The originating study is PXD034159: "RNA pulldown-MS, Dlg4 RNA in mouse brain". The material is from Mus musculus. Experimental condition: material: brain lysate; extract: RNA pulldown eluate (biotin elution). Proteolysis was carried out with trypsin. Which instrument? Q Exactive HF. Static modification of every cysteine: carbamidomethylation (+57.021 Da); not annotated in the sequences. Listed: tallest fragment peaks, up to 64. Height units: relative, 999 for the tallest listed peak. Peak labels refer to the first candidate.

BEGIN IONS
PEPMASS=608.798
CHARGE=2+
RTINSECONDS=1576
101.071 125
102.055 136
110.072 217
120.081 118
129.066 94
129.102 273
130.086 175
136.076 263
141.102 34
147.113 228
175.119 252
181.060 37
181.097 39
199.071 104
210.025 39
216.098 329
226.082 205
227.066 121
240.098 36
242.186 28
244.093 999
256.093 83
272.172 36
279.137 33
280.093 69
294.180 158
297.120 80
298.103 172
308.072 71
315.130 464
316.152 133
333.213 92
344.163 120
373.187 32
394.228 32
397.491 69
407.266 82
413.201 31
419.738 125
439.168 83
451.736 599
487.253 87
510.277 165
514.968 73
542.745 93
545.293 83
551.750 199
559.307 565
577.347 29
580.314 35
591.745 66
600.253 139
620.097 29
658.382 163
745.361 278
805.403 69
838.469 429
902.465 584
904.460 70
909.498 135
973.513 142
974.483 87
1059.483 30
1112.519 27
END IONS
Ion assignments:
ion	m/z
imm. E	102.055
y1-H2O	129.102
y1-NH3	130.086
y1	147.113
a2	216.098
b2-H2O	226.082
b2-NH3	227.066
b2	244.093
b3-H2O	297.120
b3-NH3	298.103
b3	315.130
int ESV	316.152
y3	333.213
int PM[+15.9949]V	344.163
int VPES	413.201
y8-CH4SO++	419.738
y8++	451.736
y9++	487.253
y5	559.307
y6	658.382
y8-CH4SO	838.469
y8	902.465
y9-CH4SO	909.498
Best candidate: NEAPM[+15.9949]VPESVK (0.99)
PTMs: oxidation on M5 | Molecular formula: C51H85N13O19S | Theoretical neutral mass: 1215.5805 Da | Intensity explained: 62% | Cleavages seen: 6 of 10 | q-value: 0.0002 | Taxon: Mus musculus | Observed mass: 1215.581 Da